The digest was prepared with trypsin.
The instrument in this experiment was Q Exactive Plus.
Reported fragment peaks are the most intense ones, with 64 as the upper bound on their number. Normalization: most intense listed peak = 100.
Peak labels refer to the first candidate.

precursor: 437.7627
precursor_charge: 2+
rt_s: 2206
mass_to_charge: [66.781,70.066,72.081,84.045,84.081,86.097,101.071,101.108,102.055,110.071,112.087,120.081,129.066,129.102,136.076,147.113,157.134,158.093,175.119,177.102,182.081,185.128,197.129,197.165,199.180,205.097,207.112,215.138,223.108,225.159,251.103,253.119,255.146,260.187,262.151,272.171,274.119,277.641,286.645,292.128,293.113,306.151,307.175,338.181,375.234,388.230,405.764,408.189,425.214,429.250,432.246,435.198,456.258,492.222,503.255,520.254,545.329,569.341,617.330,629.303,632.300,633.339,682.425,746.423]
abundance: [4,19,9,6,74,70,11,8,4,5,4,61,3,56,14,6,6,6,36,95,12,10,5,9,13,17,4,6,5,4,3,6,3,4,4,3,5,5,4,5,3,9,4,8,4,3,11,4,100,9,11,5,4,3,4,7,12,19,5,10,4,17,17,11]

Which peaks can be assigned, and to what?
70.066  imm P
84.081  imm K-NH3
86.097  imm L/I
101.108  a1
112.087  imm R-NH3
158.093  y1-NH3
175.119  y1
225.159  b2-NH3
255.146  y2-NH3
272.171  y2
405.764  precursor-CH4SO²⁺
429.250  precursor-NH3²⁺
456.258  y4-CH4SO
520.254  y4
569.341  y5-CH4SO
633.339  y5
682.425  y6-CH4SO
746.423  y6

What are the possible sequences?
  KLLM[Oxidation]TPR [almost certain, 99%]

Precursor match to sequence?
Calc. m/z 437.7626, error +0.3 ppm.

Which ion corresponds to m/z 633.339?
At m/z 633.339 the ion is y5, which denotes the last 5 residues (LMTPR), charge 1+.

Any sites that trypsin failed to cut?
Yes: after K1 (1 in all).

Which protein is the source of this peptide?
Protein Red (Ik, Q9Z1M8), residues 38 to 44.